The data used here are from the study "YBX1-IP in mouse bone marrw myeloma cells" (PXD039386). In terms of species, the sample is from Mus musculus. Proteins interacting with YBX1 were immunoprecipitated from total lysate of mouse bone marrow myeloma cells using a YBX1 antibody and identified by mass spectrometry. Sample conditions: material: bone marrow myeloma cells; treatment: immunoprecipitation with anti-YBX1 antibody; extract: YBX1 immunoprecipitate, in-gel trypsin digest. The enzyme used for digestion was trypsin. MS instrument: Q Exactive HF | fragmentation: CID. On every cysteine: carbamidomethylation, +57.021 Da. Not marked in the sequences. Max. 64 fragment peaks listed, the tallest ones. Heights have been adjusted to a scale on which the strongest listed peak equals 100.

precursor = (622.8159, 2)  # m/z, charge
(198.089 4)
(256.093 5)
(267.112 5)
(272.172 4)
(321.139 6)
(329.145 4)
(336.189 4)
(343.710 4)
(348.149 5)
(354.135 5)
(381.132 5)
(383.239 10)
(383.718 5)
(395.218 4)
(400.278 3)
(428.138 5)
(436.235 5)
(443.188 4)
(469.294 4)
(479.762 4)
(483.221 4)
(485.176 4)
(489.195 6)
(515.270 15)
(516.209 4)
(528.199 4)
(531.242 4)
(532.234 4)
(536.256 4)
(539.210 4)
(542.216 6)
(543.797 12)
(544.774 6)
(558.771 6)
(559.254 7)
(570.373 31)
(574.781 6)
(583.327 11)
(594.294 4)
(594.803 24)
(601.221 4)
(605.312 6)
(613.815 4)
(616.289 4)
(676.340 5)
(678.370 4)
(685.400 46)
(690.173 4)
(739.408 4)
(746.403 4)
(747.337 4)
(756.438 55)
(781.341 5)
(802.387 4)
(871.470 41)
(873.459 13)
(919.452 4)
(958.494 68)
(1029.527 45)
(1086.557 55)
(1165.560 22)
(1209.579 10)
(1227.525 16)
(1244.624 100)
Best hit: GTGASDADGLKPR [99%]
Bonds covered: 8 of 12 | Source protein: Crystallin beta-gamma domain containing 1 (Crybg1, A0A0G2JG52) | Organism: Mus musculus | Measured neutral mass: 1243.617 Da | Residues whose order the peaks leave open: G1-T2, G9-K11, P12-R13
Matched peaks:
1244.62,parent
958.49,y9
756.44,y7
1086.56,y11
685.40,y6
1029.53,y10
871.47,y8
570.37,y5
515.27,y10^2
383.24,y3-NH3
489.20,b6
542.22,b7-H2O
436.24,y8^2
198.09,b3-H2O
739.41,y7-NH3
613.82,parent-H2O^2
272.17,y2